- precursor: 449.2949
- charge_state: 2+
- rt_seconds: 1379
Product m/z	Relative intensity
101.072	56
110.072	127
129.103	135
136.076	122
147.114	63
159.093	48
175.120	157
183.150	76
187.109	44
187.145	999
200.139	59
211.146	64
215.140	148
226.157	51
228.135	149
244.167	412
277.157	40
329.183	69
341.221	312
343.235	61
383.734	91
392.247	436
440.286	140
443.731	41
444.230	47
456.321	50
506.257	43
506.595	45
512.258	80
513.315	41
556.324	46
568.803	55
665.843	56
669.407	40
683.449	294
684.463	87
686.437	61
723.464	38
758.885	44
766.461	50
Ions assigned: 147.114 y1+, 244.167 y2+, 343.235 y3+, 456.321 y4+, 683.449 y6+, 215.140 b2+, 329.183 b3+, 129.103 y1-H2O+, 226.157 y2-H2O+, 187.145 a2+, 440.286 prec-H2O++, 200.139 int. IN-CO, 228.135 int. IN, 341.221 int. INI
Sequences that fit:
#1 TINILVPK (99%)
PTMs: none; Molecular formula: C42H76N10O11; Calculated mass: 896.5695 Da; Mass error: +6.4 ppm; Intensity explained: 59%; Backbone bonds with an ion: 6 of 7; Protein: Putative K(+)-stimulated pyrophosphate-energized sodium pump (hppA, A0A8S0VVN1); Location: 487-494; Species: Acididesulfobacillus acetoxydans; Neutral mass: 896.575 Da

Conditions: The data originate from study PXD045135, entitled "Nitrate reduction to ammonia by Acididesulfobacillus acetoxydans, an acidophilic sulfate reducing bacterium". In terms of species, the sample is from Acididesulfobacillus acetoxydans. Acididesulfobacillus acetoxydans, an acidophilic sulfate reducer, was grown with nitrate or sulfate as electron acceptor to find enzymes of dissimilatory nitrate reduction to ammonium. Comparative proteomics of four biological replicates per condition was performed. The sample: strain: DSM 29876; material: cells; medium: anoxic basal medium with glycerol and yeast extract; time: mid-exponential phase; treatment: nitrate as electron acceptor (20 mM nitrate). Digest: trypsin. Instrument and fragmentation method: Orbitrap Exploris 480, HCD.